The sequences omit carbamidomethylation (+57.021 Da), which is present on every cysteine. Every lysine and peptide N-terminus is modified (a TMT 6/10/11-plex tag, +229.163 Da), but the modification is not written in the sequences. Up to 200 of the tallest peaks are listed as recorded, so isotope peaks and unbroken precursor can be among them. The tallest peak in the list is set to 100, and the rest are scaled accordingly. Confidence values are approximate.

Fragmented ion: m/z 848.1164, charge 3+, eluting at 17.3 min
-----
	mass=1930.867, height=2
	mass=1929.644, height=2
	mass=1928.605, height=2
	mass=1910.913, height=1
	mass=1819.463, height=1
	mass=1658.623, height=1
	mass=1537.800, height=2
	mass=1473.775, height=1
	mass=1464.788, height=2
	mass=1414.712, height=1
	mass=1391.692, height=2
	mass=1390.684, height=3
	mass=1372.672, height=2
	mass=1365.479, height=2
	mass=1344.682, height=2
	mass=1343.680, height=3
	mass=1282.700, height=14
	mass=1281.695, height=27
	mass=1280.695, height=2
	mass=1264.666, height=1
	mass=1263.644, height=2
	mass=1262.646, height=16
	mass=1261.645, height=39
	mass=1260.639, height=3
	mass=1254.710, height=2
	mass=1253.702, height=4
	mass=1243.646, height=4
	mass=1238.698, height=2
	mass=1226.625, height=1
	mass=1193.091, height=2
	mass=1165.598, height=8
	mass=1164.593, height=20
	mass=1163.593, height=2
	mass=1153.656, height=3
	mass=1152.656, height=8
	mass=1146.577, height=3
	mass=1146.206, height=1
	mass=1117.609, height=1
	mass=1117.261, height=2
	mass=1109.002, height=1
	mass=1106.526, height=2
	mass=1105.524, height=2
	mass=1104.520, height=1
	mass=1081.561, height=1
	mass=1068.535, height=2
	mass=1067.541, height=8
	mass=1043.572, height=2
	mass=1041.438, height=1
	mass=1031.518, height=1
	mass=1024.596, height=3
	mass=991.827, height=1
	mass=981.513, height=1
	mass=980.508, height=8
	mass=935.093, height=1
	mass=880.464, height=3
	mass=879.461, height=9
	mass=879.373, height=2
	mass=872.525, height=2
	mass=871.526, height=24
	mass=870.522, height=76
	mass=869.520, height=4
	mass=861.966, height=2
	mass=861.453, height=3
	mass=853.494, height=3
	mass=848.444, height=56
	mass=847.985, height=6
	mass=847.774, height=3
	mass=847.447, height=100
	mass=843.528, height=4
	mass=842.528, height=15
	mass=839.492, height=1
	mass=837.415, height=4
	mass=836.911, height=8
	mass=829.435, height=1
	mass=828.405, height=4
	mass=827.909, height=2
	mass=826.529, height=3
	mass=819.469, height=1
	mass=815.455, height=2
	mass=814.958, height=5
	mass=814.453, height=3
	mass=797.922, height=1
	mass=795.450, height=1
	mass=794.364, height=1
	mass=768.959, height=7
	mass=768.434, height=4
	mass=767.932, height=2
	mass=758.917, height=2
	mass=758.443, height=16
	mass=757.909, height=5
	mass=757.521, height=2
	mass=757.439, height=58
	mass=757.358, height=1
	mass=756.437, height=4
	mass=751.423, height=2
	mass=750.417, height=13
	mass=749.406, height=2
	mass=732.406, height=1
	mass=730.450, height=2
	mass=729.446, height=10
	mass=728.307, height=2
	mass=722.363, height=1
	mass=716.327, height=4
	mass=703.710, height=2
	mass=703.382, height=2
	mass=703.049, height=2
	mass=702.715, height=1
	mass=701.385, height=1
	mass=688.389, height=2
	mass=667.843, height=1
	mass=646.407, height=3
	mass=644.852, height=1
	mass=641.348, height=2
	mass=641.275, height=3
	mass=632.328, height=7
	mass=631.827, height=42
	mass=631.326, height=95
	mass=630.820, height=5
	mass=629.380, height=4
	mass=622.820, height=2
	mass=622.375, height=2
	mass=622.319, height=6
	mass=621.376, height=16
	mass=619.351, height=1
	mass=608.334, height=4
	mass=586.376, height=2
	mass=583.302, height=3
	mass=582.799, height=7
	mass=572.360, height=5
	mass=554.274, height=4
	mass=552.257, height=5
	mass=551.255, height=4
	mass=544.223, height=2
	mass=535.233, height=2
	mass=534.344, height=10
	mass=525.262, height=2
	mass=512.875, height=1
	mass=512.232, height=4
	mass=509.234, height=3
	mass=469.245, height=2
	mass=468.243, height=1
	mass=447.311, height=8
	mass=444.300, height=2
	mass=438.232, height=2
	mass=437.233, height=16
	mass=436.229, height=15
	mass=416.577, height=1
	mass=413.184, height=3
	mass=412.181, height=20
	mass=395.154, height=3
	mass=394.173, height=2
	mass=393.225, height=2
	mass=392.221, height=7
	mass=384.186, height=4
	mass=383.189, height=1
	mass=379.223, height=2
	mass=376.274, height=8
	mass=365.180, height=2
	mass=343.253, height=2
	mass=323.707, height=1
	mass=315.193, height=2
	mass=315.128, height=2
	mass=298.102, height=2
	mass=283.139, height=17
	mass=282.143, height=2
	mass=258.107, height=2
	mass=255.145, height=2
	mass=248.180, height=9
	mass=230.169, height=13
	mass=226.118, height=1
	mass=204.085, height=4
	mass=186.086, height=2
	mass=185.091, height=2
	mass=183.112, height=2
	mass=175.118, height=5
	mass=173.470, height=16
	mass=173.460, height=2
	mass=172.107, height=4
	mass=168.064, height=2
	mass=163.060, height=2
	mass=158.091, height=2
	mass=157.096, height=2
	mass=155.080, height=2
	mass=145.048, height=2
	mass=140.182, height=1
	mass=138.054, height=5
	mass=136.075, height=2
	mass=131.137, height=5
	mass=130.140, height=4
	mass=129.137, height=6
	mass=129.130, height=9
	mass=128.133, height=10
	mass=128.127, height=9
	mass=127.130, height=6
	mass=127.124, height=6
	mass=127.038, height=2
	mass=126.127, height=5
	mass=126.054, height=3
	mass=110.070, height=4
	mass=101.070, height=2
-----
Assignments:
101.070 → immonium Q
126.127 → reporter
127.124 → reporter
127.130 → reporter
128.127 → reporter
128.133 → reporter
129.130 → reporter
129.137 → reporter
130.140 → reporter
131.137 → reporter
155.080 → internal PG
157.096 → internal PS-CO
158.091 → internal QG-CO
185.091 → internal PS
186.086 → internal QG
230.169 → cleaved tag
258.107 → internal QE
282.143 → internal PPS
283.139 → internal PGQ
315.128 → internal GQE
343.253 → b1
376.274 → y1
383.189 → internal PPST
412.181 → internal PGQE
413.184 → internal PGQE iso1
444.300 → b2
447.311 → y2
509.234 → internal PGQEP
512.232 → internal PPSTE
534.344 → y3
544.223 → internal PSTEE
572.360 → b3
582.799 → y9++
583.302 → y9++ iso1
621.376 → y4
622.319 → y10-H2O++
622.375 → y4 iso1
622.820 → y10-H2O++ iso1
629.380 → b4
631.326 → y10++
631.827 → y10++ iso1
632.328 → y10++ iso2
641.275 → internal PPSTEE
729.446 → a5
730.450 → a5 iso1
732.406 → y5-H2O
750.417 → y5
751.423 → y5 iso1
757.439 → b5
758.443 → b5 iso1
827.909 → y14-H2O++
828.405 → y14-NH3++
836.911 → y14++
837.415 → y14++ iso1
842.528 → a6
843.528 → a6 iso1
853.494 → b6-NH3
861.453 → y6-H2O
870.522 → b6
871.526 → b6 iso1
872.525 → b6 iso2
879.461 → y6
880.464 → y6 iso1
980.508 → y7
981.513 → y7 iso1
1024.596 → b8
1067.541 → y8
1068.535 → y8 iso1
1146.577 → y9-H2O
1152.656 → b9
1153.656 → b9 iso1
1164.593 → y9
1165.598 → y9 iso1
1253.702 → a10
1254.710 → a10 iso1
1261.645 → y10
1262.646 → y10 iso1
1263.644 → y10 iso2
1264.666 → b10-NH3
1281.695 → b10
1282.700 → b10 iso1
1372.672 → y11-H2O
1390.684 → y11
1391.692 → y11 iso1
Sequences that fit:
- LTQGQIPGQEPPSTEESSAK [firm, 99%]
Molecular formula: C103[13C]8H182N26[15N]2O39; Backbone bonds with an ion: 18 of 19; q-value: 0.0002; Protein: WD40 repeat-containing protein (CTHT_0004660, G0RXX8); Location: 669-688; Organism: Chaetomium thermophilum; Stretches of unproven order: P7-G8

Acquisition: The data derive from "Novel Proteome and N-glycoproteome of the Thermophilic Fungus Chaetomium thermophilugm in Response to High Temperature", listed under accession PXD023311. Sample: Thermochaetoides thermophila. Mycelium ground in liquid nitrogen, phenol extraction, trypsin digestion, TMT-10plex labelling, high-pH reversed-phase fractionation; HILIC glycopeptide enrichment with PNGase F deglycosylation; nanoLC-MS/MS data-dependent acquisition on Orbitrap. Experimental condition: strain: CGMCC 3.17990; material: mycelium; medium: CCM medium; time: 3 days growth; temperature: 30, 50 and 55 °C mixed in one TMT set; fraction: 9. Protein cleavage by trypsin. The instrument was Q Exactive Plus, and the fragmentation method was HCD.